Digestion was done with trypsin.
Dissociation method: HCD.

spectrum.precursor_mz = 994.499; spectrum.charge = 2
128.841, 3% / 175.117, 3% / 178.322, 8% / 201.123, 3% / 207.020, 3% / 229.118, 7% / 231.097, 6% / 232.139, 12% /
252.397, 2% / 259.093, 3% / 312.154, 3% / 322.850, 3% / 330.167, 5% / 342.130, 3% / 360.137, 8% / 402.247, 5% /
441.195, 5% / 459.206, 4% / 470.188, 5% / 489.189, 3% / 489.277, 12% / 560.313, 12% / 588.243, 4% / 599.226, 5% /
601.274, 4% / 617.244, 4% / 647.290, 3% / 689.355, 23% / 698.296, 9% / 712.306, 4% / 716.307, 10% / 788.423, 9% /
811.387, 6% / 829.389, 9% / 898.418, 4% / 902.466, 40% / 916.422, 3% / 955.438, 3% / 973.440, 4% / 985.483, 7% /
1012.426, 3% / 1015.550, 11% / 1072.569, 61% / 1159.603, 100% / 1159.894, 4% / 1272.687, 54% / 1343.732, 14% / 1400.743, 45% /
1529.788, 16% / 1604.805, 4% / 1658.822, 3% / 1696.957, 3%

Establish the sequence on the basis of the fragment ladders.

Precursor m/z 994.499, charge 2+, neutral mass 1986.983 Da.

y series, read from the C-terminus, starting from water plus a proton (19.018):
y1 175.117: +156.099 = R
y2 232.139: +57.022 = G
y4 402.247: +170.108 = a gap, perhaps A + V, or G + L/I
y5 489.277: +87.030 = S
y6 560.313: +71.036 = A
y7 689.355: +129.042 = E
y8 788.423: +99.068 = V
y9 902.466: +114.043 = N
y10 1015.550: +113.084 = L/I
y11 1072.569: +57.019 = G
y12 1159.603: +87.034 = S
y13 1272.687: +113.084 = L/I
y14 1343.732: +71.045 = A
y15 1400.743: +57.011 = G
y16 1529.788: +129.045 = E
y17 1658.822: +129.034 = E
The gap from the last y ion to the whole peptide (MH+) is 329.17, which corresponds to an unread stretch

Series: b; read from: N-terminus; start: a proton (1.007):
b2 229.118: +228.111 = a gap, perhaps D + L/I, or E + V, or M + P
b3 330.167: +101.049 = T
b4 459.206: +129.039 = E
b5 588.243: +129.037 = E
b 716.307: +128.064 = a gap, perhaps Q, or A + G
b 829.389: +113.082 = L/I
b 916.422: +87.033 = S
b 973.440: +57.018 = G

The steps fix [228.111]TEEGALSGLNVEAS[170.108]GR, where a mass stands for residues that they leave open. L stands for leucine or isoleucine, which have the same mass.

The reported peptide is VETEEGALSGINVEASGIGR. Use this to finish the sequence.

VE weighs 228.111, for the gap of 228.111.
GI weighs 170.106, for the gap of 170.108.
Whole peptide: calculated 1986.986 Da, measured 1986.983.

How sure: secure
Fragment assignments:
y1 175.117
a2 201.123
b2 229.118
internal-ET 231.097
y2 232.139
internal-EE 259.093
b3-H2O 312.154
b3 330.167
internal-ETE-H2O 342.130
internal-ETE 360.137
y4 402.247
b4-H2O 441.195
b4 459.206
y5 489.277
y6 560.313
b5 588.243
y7 689.355
b7-H2O 698.296
b7 716.307
y8 788.423
b8-H2O 811.387
b8 829.389
b9-H2O 898.418
y9 902.466
b9 916.422
b10-H2O 955.438
b10 973.440
p-H2O^2 985.483
y10 1015.550
y11 1072.569
y12 1159.603
y13 1272.687
y14 1343.732
y15 1400.743
y16 1529.788
y17 1658.822